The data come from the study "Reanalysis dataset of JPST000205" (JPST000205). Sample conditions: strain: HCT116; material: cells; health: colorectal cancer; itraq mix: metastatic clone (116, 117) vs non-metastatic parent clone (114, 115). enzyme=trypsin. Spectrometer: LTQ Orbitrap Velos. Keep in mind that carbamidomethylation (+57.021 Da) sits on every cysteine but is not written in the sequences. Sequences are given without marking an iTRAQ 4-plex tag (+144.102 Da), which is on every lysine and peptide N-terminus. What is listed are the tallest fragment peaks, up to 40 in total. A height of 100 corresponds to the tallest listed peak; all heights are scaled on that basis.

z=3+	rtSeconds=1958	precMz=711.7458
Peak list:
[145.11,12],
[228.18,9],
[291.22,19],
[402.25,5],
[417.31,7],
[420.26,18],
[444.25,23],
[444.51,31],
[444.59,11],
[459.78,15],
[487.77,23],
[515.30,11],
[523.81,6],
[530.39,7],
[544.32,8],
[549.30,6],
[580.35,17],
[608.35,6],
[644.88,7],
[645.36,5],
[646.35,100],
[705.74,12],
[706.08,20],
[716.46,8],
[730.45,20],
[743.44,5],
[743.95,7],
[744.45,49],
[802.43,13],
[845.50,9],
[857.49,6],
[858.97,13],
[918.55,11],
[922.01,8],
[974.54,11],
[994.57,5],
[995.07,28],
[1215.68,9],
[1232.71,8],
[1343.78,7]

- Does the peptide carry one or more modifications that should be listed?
  No reportable modification.

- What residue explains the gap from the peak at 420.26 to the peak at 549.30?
  The peaks are 129.04 apart, matching glutamate (E) with residue mass 129.04.

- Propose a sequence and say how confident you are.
  KIGEEEIQKPEEK
Match probability: 99%

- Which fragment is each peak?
  145.11 intact tag | 291.22 y1 | 402.25 y2-H2O | 417.31 b1 | 420.26 y2 | 459.78 y5++ | 487.77 b6++ | 515.30 y6-NH3++ | 523.81 y6++ | 530.39 b2 | 544.32 b7++ | 549.30 y3 | 580.35 y7++ | 608.35 b8++ | 644.88 y8++ | 646.35 y4 | 705.74 prec-H2O+++ | 706.08 prec-NH3+++ | 716.46 b4 | 744.45 b9++ | 802.43 y11++ | 845.50 b5 | 857.49 b11++ | 858.97 y12++ | 918.55 y5 | 922.01 b12++ | 974.54 b6 | 1215.68 b8

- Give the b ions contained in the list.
  b1, b2, b4, b5, b6, b7, b8, b9, b11 and b12.

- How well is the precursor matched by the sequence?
  Theoretical m/z = 711.7465, thus error = -1.0 ppm.

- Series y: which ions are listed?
  y1, y2, y3, y4, y5, y6, y7, y8, y11 and y12.

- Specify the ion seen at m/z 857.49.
  The ion observed at m/z 857.49 is b11++. It represents the first 11 residues (KIGEEEIQKPE), charge 2+.